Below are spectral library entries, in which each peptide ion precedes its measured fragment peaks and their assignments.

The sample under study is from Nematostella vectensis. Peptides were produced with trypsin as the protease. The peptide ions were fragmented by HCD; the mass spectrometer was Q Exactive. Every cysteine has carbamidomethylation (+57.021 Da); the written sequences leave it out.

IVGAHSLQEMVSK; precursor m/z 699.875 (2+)
peak 97.937 / 0.06
peak 101.072 / 0.20 Imm-Q
peak 104.053 / 0.18 Imm-M
peak 110.071 / 0.23 Imm-H
peak 120.081 / 0.32
peak 129.102 / 0.44 y1-H2O
peak 130.087 / 0.14 y1-NH3
peak 136.076 / 0.17
peak 147.113 / 0.27 y1
peak 175.119 / 0.22
peak 177.102 / 0.78
peak 185.165 / 0.59 a2
peak 200.103 / 0.40
peak 205.097 / 0.77
peak 213.159 / 0.22 b2
peak 216.134 / 0.18 y2-H2O
peak 234.145 / 1.00 y2
peak 270.180 / 0.31 b3
peak 276.134 / 0.41
peak 276.167 / 0.38
peak 292.131 / 0.06
peak 293.160 / 0.14
peak 313.223 / 0.07 a4
peak 333.212 / 0.18 y3
peak 341.218 / 0.07 b4
peak 403.159 / 0.06
peak 404.226 / 0.16
peak 405.213 / 0.08
peak 450.281 / 0.21 a5
peak 464.253 / 0.14 y4
peak 468.248 / 0.15 b9^2
peak 478.275 / 0.07 b5
peak 520.764 / 0.16 y9-H2O^2
peak 529.772 / 0.36 y9^2
peak 552.779 / 0.19
peak 574.329 / 0.26
peak 575.326 / 0.33
peak 585.291 / 0.07 y11-NH3^2
peak 592.822 / 0.06
peak 593.294 / 0.06 y5
peak 593.796 / 0.62 y11^2
peak 643.332 / 0.31 y12^2
peak 690.867 / 0.21 parent-H2O^2
peak 702.386 / 0.25
peak 703.383 / 0.47
peak 723.339 / 0.08
peak 813.436 / 0.09
peak 814.413 / 0.09
peak 830.446 / 0.24
peak 831.439 / 0.54
peak 834.443 / 0.15 y7
peak 921.474 / 0.47 y8
peak 922.466 / 0.14
peak 935.495 / 0.36 b9
peak 936.487 / 0.08
peak 953.447 / 0.15
peak 993.506 / 0.21
peak 994.504 / 0.90
peak 1040.520 / 0.06 y9-H2O
peak 1058.530 / 0.26 y9
peak 1066.531 / 0.22 b10
peak 1122.556 / 0.18
peak 1165.588 / 0.27 b11
peak 1186.588 / 0.26 y11
Assignment confidence: confident, 99%

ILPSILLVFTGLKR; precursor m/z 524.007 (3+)
peak 120.081 / 0.30 Imm-F
peak 129.102 / 0.05
peak 136.076 / 0.01
peak 157.097 / 0.14 internal PS-CO
peak 167.081 / 0.17 internal PS-H2O
peak 173.129 / 0.07 internal SI-CO
peak 175.119 / 0.18 y1
peak 183.150 / 0.01
peak 184.073 / 0.10
peak 185.092 / 0.36 internal PS
peak 185.165 / 0.02
peak 199.180 / 1.00 a2
peak 201.123 / 0.10 internal SI
peak 219.149 / 0.02
peak 221.129 / 0.01
peak 227.175 / 0.36 b2
peak 252.171 / 0.02
peak 253.503 / 0.02
peak 270.182 / 0.05
peak 280.165 / 0.33 internal LPS-H2O
peak 287.687 / 0.05 y5^2
peak 296.198 / 0.01 internal SIL-H2O
peak 298.176 / 0.46 internal LPS
peak 303.215 / 0.02 y2
peak 314.208 / 0.10 internal SIL
peak 326.244 / 0.02 internal LLV
peak 340.259 / 0.03 internal ILL
peak 361.222 / 0.10 y6^2
peak 371.068 / 0.01
peak 383.265 / 0.15 a4
peak 393.251 / 0.06 b4-H2O
peak 401.750 / 0.02 y7-H2O^2
peak 409.279 / 0.01
peak 410.754 / 0.07 y7^2
peak 411.260 / 0.34 b4
peak 416.297 / 0.05 y3
peak 427.293 / 0.05 internal SILL
peak 442.614 / 0.05
peak 448.618 / 0.36 y12^3
peak 467.298 / 0.09 y8^2
peak 473.319 / 0.27 y4
peak 492.317 / 0.01
peak 496.349 / 0.10
peak 506.334 / 0.08 b5-H2O
peak 574.367 / 0.33 y5
peak 580.380 / 0.13 y10^2
peak 605.402 / 0.06
peak 614.897 / 0.02 y11-H2O^2
peak 623.414 / 0.11 internal PSILLV
peak 623.896 / 0.18 y11^2
peak 629.385 / 0.02
peak 663.425 / 0.02
peak 672.423 / 0.41 y12^2
peak 721.330 / 0.02
peak 721.434 / 0.65 y6
peak 820.503 / 0.59 y7
peak 916.599 / 0.01
peak 933.585 / 0.47 y8
peak 933.761 / 0.02
peak 935.607 / 0.03
peak 1046.670 / 0.29 y9
peak 1159.760 / 0.07 y10
peak 1246.786 / 0.03 y11
peak 1571.866 / 0.01
Assignment confidence: confident, 99%

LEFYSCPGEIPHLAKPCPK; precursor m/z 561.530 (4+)
peak 155.081 / 0.09 internal PG
peak 197.128 / 0.04
peak 215.139 / 0.29 a2
peak 235.119 / 0.25 internal PH
peak 243.134 / 0.44 b2
peak 244.166 / 0.22 y2
peak 249.124 / 0.06 internal EF-CO
peak 256.129 / 0.03
peak 258.090 / 0.05 internal CP
peak 263.138 / 0.05
peak 277.119 / 0.03 internal EF
peak 283.144 / 0.28 internal FY-CO
peak 284.124 / 0.50 internal PGE
peak 311.139 / 0.16 internal FY
peak 311.647 / 0.03
peak 312.152 / 0.04
peak 316.162 / 0.12
peak 320.656 / 0.04
peak 346.158 / 0.04
peak 348.204 / 0.05 internal IPH
peak 369.214 / 0.19
peak 380.160 / 0.09 internal FYS-H2O
peak 381.171 / 0.03
peak 390.203 / 0.23 b3
peak 393.122 / 0.08
peak 397.209 / 0.24 internal PGEI
peak 398.169 / 0.03 internal FYS
peak 419.239 / 0.05 internal PHLA
peak 459.226 / 0.06
peak 472.185 / 0.03
peak 475.765 / 0.17 y8^2
peak 481.930 / 0.45 y13^3
peak 494.260 / 0.04 internal PGEIP
peak 501.250 / 0.20 y4
peak 524.291 / 0.62 y9^2
peak 525.287 / 0.14
peak 547.338 / 0.04 internal PHLAK
peak 553.264 / 0.10 b4
peak 563.292 / 0.03
peak 580.833 / 0.10 y10^2
peak 600.817 / 0.02
peak 622.288 / 0.10 b5-H2O
peak 629.346 / 0.10 y5
peak 630.339 / 0.03
peak 631.319 / 0.04 internal PGEIPH
peak 636.351 / 0.03 y11-H2O^2
peak 639.312 / 0.08
peak 640.297 / 0.04 b5
peak 645.356 / 0.09 y11^2
peak 673.865 / 0.35 y12^2
peak 700.381 / 0.28 y6
peak 713.388 / 0.09 y13-H2O^2
peak 722.260 / 0.03
peak 722.391 / 1.00 y13^2
peak 744.411 / 0.04
peak 813.462 / 0.20 y7
peak 815.448 / 0.04
peak 846.429 / 0.04
peak 927.450 / 0.04 y16^2
peak 943.540 / 0.04
peak 950.522 / 0.10 y8
peak 1047.578 / 0.60 y9
peak 1160.649 / 0.02 y10
peak 1200.615 / 0.04
Assignment confidence: confident, 99%

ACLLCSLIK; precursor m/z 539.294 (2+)
peak 84.045 / 0.10
peak 84.081 / 0.09 Imm-K-NH3
peak 86.097 / 1.00 Imm-L/I
peak 87.056 / 0.06
peak 89.071 / 0.41
peak 97.934 / 0.03
peak 101.071 / 0.03
peak 102.055 / 0.06
peak 110.071 / 0.07
peak 115.087 / 0.12
peak 120.081 / 0.49
peak 129.102 / 0.16 y1-H2O
peak 130.086 / 0.07 y1-NH3
peak 133.043 / 0.14 Imm-C(cam)
peak 136.076 / 0.25
peak 143.118 / 0.06
peak 147.113 / 0.19 y1
peak 157.133 / 0.08
peak 159.092 / 0.11
peak 171.113 / 0.03
peak 173.128 / 0.37
peak 175.119 / 0.15
peak 175.132 / 0.04
peak 179.082 / 0.14
peak 185.128 / 0.07
peak 201.124 / 0.21
peak 204.080 / 0.21 a2
peak 204.133 / 0.07
peak 207.076 / 0.06
peak 215.048 / 0.24
peak 232.075 / 0.42 b2
peak 237.123 / 0.03
peak 246.126 / 0.08
peak 254.150 / 0.10
peak 260.195 / 0.06 y2
peak 274.122 / 0.06
peak 316.150 / 0.09
peak 337.150 / 0.27
peak 345.159 / 0.07 b3
peak 361.154 / 0.07 internal LCS
peak 364.162 / 0.05
peak 387.203 / 0.03 internal CLL
peak 408.186 / 0.08
peak 460.311 / 0.07 y4
peak 474.239 / 0.06 internal LLCS
peak 511.232 / 0.07
peak 545.319 / 0.07
peak 587.327 / 0.04
peak 610.302 / 0.03
peak 614.860 / 0.08
peak 620.343 / 0.16 y5
peak 644.377 / 0.03
peak 645.374 / 0.10
peak 646.377 / 0.13
peak 648.366 / 0.07
peak 679.382 / 0.11
peak 729.905 / 0.06
peak 733.427 / 0.27 y6
peak 759.459 / 0.03
peak 770.323 / 0.06
peak 795.421 / 0.06
peak 846.510 / 0.27 y7
peak 871.381 / 0.03
peak 875.490 / 0.10
Assignment confidence: confident, 99%

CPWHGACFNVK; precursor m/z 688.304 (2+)
peak 97.935 / 0.09
peak 101.071 / 0.09
peak 104.053 / 0.11
peak 110.071 / 0.52 Imm-H
peak 120.081 / 0.75 Imm-F
peak 127.050 / 0.21
peak 129.102 / 0.92 y1-H2O
peak 130.086 / 0.52 y1-NH3
peak 133.043 / 0.24 a1
peak 136.076 / 0.26
peak 140.047 / 0.46
peak 147.113 / 0.84 y1
peak 159.091 / 0.53 Imm-W
peak 170.092 / 0.50
peak 175.119 / 0.29
peak 200.139 / 0.26
peak 213.087 / 0.18
peak 214.082 / 0.11
peak 218.096 / 0.37
peak 228.133 / 0.21
peak 240.080 / 0.10 b2-H2O
peak 241.064 / 0.09
peak 246.181 / 0.46 y2
peak 259.103 / 0.09
peak 266.079 / 0.41
peak 272.171 / 0.20
peak 284.089 / 0.40
peak 297.100 / 0.09
peak 316.126 / 0.11
peak 324.145 / 0.20 internal WH
peak 324.191 / 0.18
peak 360.225 / 0.09 y3
peak 405.199 / 0.35
peak 410.205 / 0.08
peak 444.170 / 0.68 b3
peak 466.726 / 0.42 y8^2
peak 487.261 / 0.23
peak 508.693 / 0.11 b8^2
peak 542.241 / 0.09
peak 553.233 / 0.18 a4
peak 559.322 / 0.35
peak 559.761 / 0.26 y9^2
peak 565.716 / 0.21 b9^2
peak 581.229 / 0.27 b4
peak 608.288 / 0.24 y10^2
peak 667.317 / 0.18 y5
peak 674.344 / 0.26
peak 679.288 / 0.59 parent-H2O^2
peak 679.788 / 1.00 parent-NH3^2
peak 679.872 / 0.13
peak 683.346 / 0.26
peak 730.347 / 0.20
peak 738.375 / 0.11
peak 795.380 / 0.73 y7
peak 830.410 / 0.09
peak 861.422 / 0.10
peak 900.416 / 0.09
peak 908.426 / 0.23
peak 932.438 / 0.64 y8
peak 960.488 / 0.30
peak 964.504 / 0.10
peak 1118.516 / 0.23 y9
peak 1130.426 / 0.19 b9
peak 1148.637 / 0.10
Assignment confidence: confident, 99%

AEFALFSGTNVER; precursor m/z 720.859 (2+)
peak 110.071 / 0.16
peak 120.081 / 0.79 Imm-F
peak 129.102 / 0.34
peak 133.043 / 0.08
peak 136.076 / 0.18
peak 147.112 / 0.10
peak 155.081 / 0.05
peak 171.112 / 0.05
peak 173.092 / 0.19 a2
peak 175.119 / 0.31 y1
peak 185.129 / 0.09 internal AL
peak 191.118 / 0.06 internal FA-CO
peak 199.180 / 0.08
peak 201.087 / 0.50 b2
peak 201.123 / 0.05
peak 219.113 / 0.24 internal FA
peak 227.175 / 0.12
peak 228.134 / 0.11
peak 248.103 / 0.17
peak 251.150 / 0.06
peak 274.158 / 0.06
peak 287.175 / 0.06
peak 303.133 / 0.08
peak 305.125 / 0.07
peak 319.141 / 0.16
peak 332.195 / 0.11 internal FAL
peak 348.155 / 0.55 b3
peak 391.199 / 0.08 a4
peak 403.231 / 0.09 y3
peak 404.225 / 0.05
peak 416.218 / 0.07
peak 419.193 / 0.33 b4
peak 443.231 / 0.05
peak 486.276 / 0.06
peak 504.281 / 0.08 a5
peak 518.307 / 0.07
peak 532.279 / 0.10 b5
peak 564.283 / 0.06
peak 574.333 / 0.11
peak 618.321 / 0.07 y5
peak 628.337 / 0.06
peak 634.330 / 0.06
peak 665.329 / 0.14
peak 675.341 / 0.34 y6
peak 676.335 / 0.09 y12-H2O^2
peak 698.369 / 0.09
peak 698.865 / 0.18
peak 702.385 / 0.07
peak 703.388 / 0.08
peak 704.349 / 0.09
peak 711.356 / 0.06
peak 711.860 / 0.08 parent-H2O^2
peak 760.732 / 0.07
peak 762.374 / 0.81 y7
peak 764.395 / 0.17
peak 830.446 / 0.10
peak 891.428 / 0.05 y8-H2O
peak 892.423 / 0.08 y8-NH3
peak 909.442 / 1.00 y8
peak 993.511 / 0.08
peak 1022.526 / 0.39 y9
peak 1093.567 / 0.19 y10
peak 1121.559 / 0.06
peak 1240.625 / 0.09 y11
Assignment confidence: confident, 99%